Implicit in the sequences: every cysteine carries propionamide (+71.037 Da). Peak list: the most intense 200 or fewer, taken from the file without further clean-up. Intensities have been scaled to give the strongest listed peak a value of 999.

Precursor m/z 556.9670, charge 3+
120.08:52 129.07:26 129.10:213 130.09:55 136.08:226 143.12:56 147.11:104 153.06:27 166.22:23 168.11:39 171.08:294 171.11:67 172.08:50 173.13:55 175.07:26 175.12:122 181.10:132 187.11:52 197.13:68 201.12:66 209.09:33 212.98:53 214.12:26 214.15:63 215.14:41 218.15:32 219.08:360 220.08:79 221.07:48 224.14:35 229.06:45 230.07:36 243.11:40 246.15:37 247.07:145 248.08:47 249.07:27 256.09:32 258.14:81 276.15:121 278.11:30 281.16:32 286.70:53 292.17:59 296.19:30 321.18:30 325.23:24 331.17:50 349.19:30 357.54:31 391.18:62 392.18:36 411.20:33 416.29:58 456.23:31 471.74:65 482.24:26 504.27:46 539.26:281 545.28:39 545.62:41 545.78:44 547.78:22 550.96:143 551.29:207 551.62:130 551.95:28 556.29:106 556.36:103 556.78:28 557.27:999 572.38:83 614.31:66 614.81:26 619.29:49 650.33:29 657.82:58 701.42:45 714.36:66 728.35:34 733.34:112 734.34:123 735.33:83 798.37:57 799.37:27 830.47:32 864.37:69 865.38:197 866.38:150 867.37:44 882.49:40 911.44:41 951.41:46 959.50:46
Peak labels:
m/z 175.12: y1
m/z 416.29: y3
m/z 572.38: y5
m/z 286.70: y5^2
m/z 701.42: y6
m/z 830.47: y7
m/z 959.50: y8
m/z 545.78: y9^2
m/z 614.31: y10^2
m/z 657.82: y11^2
m/z 714.36: y12^2
m/z 471.74: y8-NH3^2
m/z 224.14: b2-H2O
m/z 281.16: b5-H2O^2
m/z 411.20: b7-H2O^2
m/z 951.41: b8-NH3
m/z 214.15: a2
m/z 550.96: parent-H2O^3
m/z 551.29: parent-NH3^3
m/z 551.62: parent-NH3^3 iso1
m/z 614.81: y10^2 iso1
Peptide: QLLSHMEEEGVIKR, good, 90%
Modified residues: none
Monoisotopic mass: 1667.8665 Da
Precursor error: +7.6 ppm
Share of listed intensity explained: 19%
Backbone bonds with an ion: 10 of 13
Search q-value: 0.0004
From protein: Phosphoenolpyruvate carboxykinase, cytosolic [GTP] (PCK1, Q8HYZ4)
Order taken from the database: Q1-L2, G10-V11, I12-K13
Apparently also in the isolation window: DMMNDIDEK (2+), giving y1 147.11, b2 247.07, y2 276.15, y3 391.18, y5 619.29, y6 733.34, y7 864.37

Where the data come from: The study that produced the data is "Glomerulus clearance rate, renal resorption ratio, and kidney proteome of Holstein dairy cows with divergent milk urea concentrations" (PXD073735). Sample origin: Bos taurus. Sample details: strain: German Holstein; material: kidney cortex and medulla; medium: total mixed ration, 15% crude protein. Proteins were cut into peptides with trypsin. Acquisition was done on Q Exactive HF.